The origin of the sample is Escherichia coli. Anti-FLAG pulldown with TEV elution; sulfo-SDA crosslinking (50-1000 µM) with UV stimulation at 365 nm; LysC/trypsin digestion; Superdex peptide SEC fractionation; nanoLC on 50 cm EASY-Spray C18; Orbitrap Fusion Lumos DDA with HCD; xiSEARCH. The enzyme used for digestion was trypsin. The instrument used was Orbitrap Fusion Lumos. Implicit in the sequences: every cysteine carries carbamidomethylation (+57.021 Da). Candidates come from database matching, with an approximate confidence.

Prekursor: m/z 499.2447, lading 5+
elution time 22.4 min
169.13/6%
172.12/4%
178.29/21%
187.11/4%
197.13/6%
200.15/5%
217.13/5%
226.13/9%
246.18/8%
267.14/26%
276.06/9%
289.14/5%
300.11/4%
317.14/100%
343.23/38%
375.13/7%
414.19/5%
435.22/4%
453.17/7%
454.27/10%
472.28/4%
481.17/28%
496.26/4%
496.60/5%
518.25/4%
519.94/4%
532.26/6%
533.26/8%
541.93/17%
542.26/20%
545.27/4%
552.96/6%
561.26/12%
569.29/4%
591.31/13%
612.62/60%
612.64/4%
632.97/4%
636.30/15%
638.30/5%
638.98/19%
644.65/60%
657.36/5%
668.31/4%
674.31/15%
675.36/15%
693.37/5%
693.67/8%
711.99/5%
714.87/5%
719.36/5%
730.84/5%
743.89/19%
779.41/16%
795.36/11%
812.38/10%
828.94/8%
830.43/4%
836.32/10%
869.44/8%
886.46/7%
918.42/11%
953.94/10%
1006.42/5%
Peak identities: 246.18 = y2; 343.23 = y3; 172.12 = y3++; 472.28 = y4; 657.36 = y6; 869.44 = y8; 435.22 = y8++; 675.36 = y13++; 743.89 = y14++; 496.26 = y14+++; 779.41 = y15++; 519.94 = y15+++; 828.94 = y16++; 552.96 = y16+++; 886.46 = y17++; 591.31 = y17+++; 644.65 = y18+++; 693.67 = y19+++; 317.14 = b2; 414.19 = b3; 561.26 = b4; 836.32 = b6; 1006.42 = b8; 518.25 = b13+++; 812.38 = b14++; 541.93 = b14+++; 918.42 = b16++; 612.62 = b16+++; 953.94 = b17++; 636.30 = b17+++; 674.31 = b18+++; 454.27 = y4-H2O; 569.29 = y5-NH3; 300.11 = b2-NH3; 289.14 = a2; 533.26 = a4; 169.13 = internal-PV-CO; 197.13 = internal-PV; 276.06 = internal-CD; 375.13 = internal-CDV; 496.60 = y14+++ iso1; 542.26 = b14+++ iso1
ID: RCPFCDVAHGRPVAPDANEPVK
Est. probability: 99%
Elemental formula: C106H166N34O32S2 | Monoisotopic mass: 2491.1849 Da | Share of listed intensity explained: 76% | Bonds covered: 15 of 21 | From protein: Lipoyl synthase (lipA, P60718) | Protein positions: 97-118 | Protein's organism: Escherichia coli | Stretches of unproven order: R1-C2, G10-V13, P15-D16, V21-K22